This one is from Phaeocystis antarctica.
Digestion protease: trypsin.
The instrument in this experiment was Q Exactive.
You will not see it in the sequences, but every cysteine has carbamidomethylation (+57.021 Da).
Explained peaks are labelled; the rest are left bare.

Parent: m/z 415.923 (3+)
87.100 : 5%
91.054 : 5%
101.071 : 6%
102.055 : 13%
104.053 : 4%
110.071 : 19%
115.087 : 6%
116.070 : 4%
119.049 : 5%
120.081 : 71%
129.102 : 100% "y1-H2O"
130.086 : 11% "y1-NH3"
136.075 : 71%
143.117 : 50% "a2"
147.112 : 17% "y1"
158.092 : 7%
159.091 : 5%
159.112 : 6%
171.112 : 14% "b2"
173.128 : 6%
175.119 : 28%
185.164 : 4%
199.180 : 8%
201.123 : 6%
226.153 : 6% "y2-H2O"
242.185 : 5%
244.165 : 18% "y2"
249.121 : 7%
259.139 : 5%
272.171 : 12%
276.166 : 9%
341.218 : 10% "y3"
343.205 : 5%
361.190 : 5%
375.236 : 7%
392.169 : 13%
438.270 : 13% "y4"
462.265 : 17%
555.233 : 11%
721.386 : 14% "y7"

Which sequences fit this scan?
AVLLKPDAPPPK (confidence 99%)

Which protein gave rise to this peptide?
Protoporphyrinogen oxidase (PANT1444_LOCUS7479, A0A7S0EFG3), residues 501 to 512.

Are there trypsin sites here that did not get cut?
Zero missed sites.

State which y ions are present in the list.
y1, y2, y3, y4 and y7.